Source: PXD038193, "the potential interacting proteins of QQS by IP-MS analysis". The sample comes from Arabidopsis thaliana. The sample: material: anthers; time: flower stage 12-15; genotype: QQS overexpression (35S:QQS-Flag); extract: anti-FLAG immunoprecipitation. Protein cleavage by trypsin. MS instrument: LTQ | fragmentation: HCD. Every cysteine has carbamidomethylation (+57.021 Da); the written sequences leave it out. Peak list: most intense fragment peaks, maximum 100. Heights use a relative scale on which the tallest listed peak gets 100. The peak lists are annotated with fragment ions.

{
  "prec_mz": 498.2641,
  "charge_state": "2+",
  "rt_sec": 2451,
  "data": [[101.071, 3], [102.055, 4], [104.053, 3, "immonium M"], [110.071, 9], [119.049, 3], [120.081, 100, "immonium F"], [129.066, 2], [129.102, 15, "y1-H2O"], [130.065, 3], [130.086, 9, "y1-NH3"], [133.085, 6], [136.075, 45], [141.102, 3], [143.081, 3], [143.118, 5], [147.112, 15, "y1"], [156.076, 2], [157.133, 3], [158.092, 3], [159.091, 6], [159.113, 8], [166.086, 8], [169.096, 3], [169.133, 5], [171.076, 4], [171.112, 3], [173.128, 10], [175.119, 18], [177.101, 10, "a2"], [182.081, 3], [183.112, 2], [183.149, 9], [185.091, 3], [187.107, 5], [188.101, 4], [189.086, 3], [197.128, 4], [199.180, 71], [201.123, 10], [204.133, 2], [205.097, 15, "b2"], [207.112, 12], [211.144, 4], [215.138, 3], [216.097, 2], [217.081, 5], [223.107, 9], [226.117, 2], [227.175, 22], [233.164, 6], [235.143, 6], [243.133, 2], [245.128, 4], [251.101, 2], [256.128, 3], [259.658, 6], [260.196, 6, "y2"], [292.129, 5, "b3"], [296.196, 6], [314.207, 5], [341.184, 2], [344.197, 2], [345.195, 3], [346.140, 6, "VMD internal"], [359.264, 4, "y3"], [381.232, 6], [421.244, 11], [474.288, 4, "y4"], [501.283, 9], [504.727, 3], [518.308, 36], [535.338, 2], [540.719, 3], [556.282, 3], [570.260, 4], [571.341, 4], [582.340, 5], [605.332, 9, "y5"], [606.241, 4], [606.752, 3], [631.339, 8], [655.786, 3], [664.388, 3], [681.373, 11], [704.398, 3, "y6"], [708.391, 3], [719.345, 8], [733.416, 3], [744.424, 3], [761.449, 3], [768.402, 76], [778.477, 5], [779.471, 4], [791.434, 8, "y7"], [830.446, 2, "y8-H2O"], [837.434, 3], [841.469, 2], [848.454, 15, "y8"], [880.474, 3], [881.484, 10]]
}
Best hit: FGSVMDVLK, 99%
Formula: C45H74N10O13S
Bonds covered: 8 of 8
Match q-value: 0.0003
Measured neutral mass: 994.514 Da